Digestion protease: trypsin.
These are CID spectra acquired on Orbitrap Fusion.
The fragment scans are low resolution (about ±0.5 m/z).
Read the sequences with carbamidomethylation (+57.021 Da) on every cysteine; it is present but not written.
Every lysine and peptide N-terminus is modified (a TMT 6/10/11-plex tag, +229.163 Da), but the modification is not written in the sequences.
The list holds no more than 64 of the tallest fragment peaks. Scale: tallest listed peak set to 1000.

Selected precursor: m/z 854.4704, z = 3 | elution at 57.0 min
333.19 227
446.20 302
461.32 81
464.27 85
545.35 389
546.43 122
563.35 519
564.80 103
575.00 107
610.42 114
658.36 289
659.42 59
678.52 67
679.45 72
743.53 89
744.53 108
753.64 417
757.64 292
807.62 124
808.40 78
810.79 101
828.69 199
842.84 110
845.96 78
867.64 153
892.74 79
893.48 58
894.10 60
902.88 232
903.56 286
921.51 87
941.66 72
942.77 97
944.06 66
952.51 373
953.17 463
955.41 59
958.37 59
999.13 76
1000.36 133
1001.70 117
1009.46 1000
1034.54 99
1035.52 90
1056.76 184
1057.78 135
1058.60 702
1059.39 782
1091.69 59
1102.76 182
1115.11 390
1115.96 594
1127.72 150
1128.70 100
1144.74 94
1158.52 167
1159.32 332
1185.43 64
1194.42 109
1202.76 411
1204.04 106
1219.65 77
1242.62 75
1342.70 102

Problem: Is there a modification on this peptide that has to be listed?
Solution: Yep: oxidation on M6.

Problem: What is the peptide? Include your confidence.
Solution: SFVPNM[Oxidation]IGGASQADLAVLVISAR
Probability: 0.99

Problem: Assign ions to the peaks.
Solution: y3 (333.19), y4 (446.20), b2 (464.27), y5 (545.35), y5 isotope (546.43), b3 (563.35), y11^2 (564.80), b9^2 (575.00), y6 (658.36), y6 isotope (659.42), b13-18^2 (744.53), b13^2 (753.64), y7 (757.64), b14^2 (810.79), y8 (828.69), b15^2 (867.64), a6 (893.48), b16-18^2 (894.10), b16^2 (902.88), b6 (921.51), y9 (941.66), b17^2 (952.51), y20^2 or b18-18^2 (1000.36), b18^2 (1009.46), b7 (1034.54), y10 (1056.76), y10 isotope (1057.78), b19^2 (1058.60), b8 (1091.69), b20^2 (1115.11), y11 (1127.72), y11 isotope (1128.70), b21^2 (1158.52), b22-18^2 (1185.43), b22^2 (1194.42), b10 (1219.65), y13 (1342.70)

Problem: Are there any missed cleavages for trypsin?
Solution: Zero.

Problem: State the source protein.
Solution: Eukaryotic peptide chain release factor GTP-binding subunit ERF3B (GSPT2, Q8IYD1), residues 293 to 315; number of other genes with the same peptide: 1.

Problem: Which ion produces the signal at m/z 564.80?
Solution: Peak m/z 564.80 -> y11^2: the last 11 residues (ADLAVLVISAR), charge 2+.